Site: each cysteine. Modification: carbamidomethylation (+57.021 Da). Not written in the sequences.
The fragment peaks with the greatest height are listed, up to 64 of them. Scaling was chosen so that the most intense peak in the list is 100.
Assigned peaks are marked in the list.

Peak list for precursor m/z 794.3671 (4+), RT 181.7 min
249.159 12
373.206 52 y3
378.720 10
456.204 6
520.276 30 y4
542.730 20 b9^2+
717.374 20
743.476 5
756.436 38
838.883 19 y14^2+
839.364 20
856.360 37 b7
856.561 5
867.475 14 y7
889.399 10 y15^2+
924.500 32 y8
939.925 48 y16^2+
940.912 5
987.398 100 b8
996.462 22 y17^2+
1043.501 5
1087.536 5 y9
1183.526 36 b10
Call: SYFHTYGMPVLTTNCSNNYGPLHFPEK (fairly confident)
Mods: only the fixed ones
Elemental formula: C144H204N36O42S2
Calculated mass: 3173.4375 Da
Precursor error: +0.6 ppm
Protein match: dTDP-glucose 4,6-dehydratase (rffG, Q88LZ1)

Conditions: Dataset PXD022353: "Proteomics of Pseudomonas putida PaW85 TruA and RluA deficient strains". The biological source of the sample is Pseudomonas putida KT2440. Sample conditions: strain: PaW85 (KT2440 isogenic); material: whole cells; genotype: wild type; medium: M9 glucose + casamino acids; time: mid-log phase. Proteins were digested with trypsin. Instrument: LTQ Orbitrap XL.